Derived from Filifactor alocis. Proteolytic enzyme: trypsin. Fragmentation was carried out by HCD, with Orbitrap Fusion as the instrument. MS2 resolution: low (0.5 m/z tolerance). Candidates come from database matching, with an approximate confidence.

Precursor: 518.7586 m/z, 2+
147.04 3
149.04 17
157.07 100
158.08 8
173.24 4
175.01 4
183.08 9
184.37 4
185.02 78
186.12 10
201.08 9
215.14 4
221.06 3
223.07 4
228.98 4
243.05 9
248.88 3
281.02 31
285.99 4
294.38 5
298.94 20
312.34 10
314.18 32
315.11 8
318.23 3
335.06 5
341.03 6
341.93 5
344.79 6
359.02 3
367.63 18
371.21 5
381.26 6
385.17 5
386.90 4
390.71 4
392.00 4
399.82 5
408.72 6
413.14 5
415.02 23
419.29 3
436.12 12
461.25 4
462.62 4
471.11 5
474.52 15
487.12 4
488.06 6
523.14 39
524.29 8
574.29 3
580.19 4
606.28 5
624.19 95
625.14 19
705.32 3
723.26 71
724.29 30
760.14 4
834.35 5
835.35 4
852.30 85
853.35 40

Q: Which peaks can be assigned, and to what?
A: y1 = 175.01, y2 = 335.06, y3 = 436.12, y4 = 523.14, y5 = 624.19, y6 = 723.26, y7 = 852.30, b2 = 185.02, b3 = 314.18, b4 = 413.14, y5-H2O = 606.28, y6-H2O = 705.32, a2 = 157.07, a4 = 385.17, y4+i = 524.29, y5+i = 625.14, y6+i = 724.29, y7+i = 853.35

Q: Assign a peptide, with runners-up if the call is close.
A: ALEVTSTC[+57.0215]R - almost certain

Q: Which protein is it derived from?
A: 4Fe-4S binding domain protein (HMPREF0389_01130, D6GSP3), residues 113 to 121.

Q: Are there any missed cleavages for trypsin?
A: There are none.

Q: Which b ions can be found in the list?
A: b2, b3 and b4.

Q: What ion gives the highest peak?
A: m/z 157.07, ion a2, the first 2 residues (AL), charge 1+, minus CO.